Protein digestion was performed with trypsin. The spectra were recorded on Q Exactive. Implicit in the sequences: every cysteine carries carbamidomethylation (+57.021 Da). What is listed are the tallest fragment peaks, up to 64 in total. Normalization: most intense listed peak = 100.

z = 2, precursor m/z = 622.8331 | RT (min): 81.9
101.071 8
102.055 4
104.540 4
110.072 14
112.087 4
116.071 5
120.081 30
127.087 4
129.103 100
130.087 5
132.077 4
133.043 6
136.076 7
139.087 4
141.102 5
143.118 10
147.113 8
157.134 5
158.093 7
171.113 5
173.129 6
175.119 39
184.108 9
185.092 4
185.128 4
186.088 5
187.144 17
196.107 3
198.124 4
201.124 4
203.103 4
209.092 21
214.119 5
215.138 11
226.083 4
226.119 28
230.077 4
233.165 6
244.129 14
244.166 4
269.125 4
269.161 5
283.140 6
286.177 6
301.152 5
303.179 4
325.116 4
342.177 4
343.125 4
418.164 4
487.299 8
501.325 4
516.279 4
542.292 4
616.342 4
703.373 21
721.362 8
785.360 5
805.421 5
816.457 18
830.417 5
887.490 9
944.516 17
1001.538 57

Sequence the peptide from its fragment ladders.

The precursor ion (m/z 622.8331, charge 2+) has a neutral mass of 1243.652 Da.

y ions: C-terminus first, starting mass water plus a proton (19.018):
y1 175.119: +156.101 = R
y2 303.179: +128.060 = Q
y4 487.299: +184.120 = a gap that may be A + L/I (this step gives no order)
y5 616.342: +129.043 = E
y6 703.373: +87.031 = S
y7 816.457: +113.084 = L/I
y8 887.490: +71.033 = A
y9 944.516: +57.026 = G
y10 1001.538: +57.022 = G
Beyond the last y ion, up to the whole peptide (MH+): 243.12 = a gap that may be D + K, or R + S (this step gives no order)

b ladder, read from the N-terminal end, beginning with a proton (1.007):
b2 244.129: +243.122 = a gap that may be D + K, or R + S (this step gives no order)
b3 301.152: +57.023 = G
b? 542.292: +241.140 = a gap that may be L/I + Q (this step gives no order)

Combined: (243.122 Da)GGALSE(184.120 Da)QR. These steps give only the mass of each gap. L = Leu or Ile.

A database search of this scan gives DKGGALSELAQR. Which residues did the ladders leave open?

DK accounts for the 243.122 gap (calc. 243.122).
LA accounts for the 184.120 gap (calc. 184.121).
Its calculated mass is 1243.652 Da, and the precursor gives 1243.652.

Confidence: 99%
Explained peaks: y1 175.119, y2 303.179, y4 487.299, y5 616.342, y6 703.373, y7 816.457, y8 887.490, y9 944.516, y10 1001.538, b2 244.129, b3 301.152, b6 542.292, y1-NH3 158.093, b2-H2O 226.119, b3-H2O 283.140, int GGA 186.088, Imm-Q 101.071, Imm-E 102.055, Imm-R-NH3 112.087